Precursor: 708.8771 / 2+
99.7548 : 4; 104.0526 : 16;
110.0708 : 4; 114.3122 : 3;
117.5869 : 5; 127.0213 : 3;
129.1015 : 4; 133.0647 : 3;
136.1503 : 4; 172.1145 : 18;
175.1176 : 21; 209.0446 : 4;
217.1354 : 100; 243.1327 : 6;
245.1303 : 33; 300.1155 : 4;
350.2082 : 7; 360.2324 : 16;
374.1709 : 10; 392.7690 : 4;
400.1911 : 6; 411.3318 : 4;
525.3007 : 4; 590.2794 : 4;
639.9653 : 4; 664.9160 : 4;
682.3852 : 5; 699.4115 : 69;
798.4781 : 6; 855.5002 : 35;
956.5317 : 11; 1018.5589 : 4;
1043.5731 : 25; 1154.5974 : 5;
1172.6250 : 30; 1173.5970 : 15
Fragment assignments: y1 +R at 175.12, y3 +GK at 360.23, y6 +PIE at 699.41, y6(2+) at 350.21, y7 +V at 798.48, y8 +G at 855.50, y10 +ST at 1043.57, y11 +E at 1172.63, b2 +MI at 245.13, b3 +E at 374.17, y6-NH3 at 682.39, y11-H2O at 1154.60, a2 at 217.14, internal IE at 243.13, internal PIEGK at 525.30, imm. M at 104.05
Ranked matches:
1. MIESTGVPIEGKR (near certain)
Modified residues: none
Molecular formula: C60H105N17O20S
Calculated mass: 1415.7442 Da
Precursor mass error: -3.2 ppm
Cleavages seen: 7 of 12
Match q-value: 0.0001
Precursor neutral mass: 1415.740 Da
Order not shown by the fragments: M1-I2, S4-T5, P8-E10, G11-K12

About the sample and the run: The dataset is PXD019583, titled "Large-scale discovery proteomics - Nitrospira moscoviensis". The origin of the sample is Nitrospira moscoviensis. The sample: run type: fraction series; strain: M-1; genome: NZ_CP011801.1; material: cells; medium: NOB mineral salts medium with nitrite; setting: membrane bioreactor, steady state; extract: soluble protein fraction, high pH reversed-phase fractionated; fraction: high pH fraction 4. Cleavage enzyme: trypsin. Acquired on Q Exactive.